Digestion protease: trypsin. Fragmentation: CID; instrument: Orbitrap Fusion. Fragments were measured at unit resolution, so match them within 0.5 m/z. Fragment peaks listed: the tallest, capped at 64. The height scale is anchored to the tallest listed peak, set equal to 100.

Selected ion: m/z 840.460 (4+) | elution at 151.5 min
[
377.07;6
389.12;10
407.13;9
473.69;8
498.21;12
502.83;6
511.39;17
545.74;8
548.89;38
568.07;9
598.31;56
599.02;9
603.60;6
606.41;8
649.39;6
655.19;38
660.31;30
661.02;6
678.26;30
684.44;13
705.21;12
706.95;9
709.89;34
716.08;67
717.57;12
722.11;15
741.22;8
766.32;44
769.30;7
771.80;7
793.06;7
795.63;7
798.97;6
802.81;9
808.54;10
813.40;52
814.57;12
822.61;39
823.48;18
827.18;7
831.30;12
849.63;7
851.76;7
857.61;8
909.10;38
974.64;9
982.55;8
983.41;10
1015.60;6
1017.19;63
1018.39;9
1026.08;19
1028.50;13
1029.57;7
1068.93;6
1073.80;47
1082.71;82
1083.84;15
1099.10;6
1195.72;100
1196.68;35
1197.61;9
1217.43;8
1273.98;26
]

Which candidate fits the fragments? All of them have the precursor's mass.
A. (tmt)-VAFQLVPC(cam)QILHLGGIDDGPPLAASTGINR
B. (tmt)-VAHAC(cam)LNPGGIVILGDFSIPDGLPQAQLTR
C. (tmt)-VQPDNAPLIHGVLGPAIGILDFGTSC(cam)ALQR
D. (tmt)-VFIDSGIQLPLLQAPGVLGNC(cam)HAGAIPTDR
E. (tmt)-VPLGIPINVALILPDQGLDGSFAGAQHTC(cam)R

B: (tmt)-VAHAC(cam)LNPGGIVILGDFSIPDGLPQAQLTR. Matches among the b and y ions: 2 for A, 23 for B, 0 for C, 6 for D and 8 for E.

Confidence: 99%
Assignments: 389.12 = y3, 716.08 = y6, 813.40 = y7, 407.13 = y7++, 983.41 = y9, 1195.72 = y11, 598.31 = y11++, 771.80 = y14++, 498.21 = b7++, 660.31 = b11++, 709.89 = b12++, 766.32 = b13++, 851.76 = b15++, 909.10 = b16++, 982.55 = b17++, 1026.08 = b18++, 1082.71 = b19++, 1217.43 = b22++, 1273.98 = b23++, 1017.19 = b18-H2O++, 1073.80 = b19-H2O++, 814.57 = y7 13C, 1196.68 = y11 13C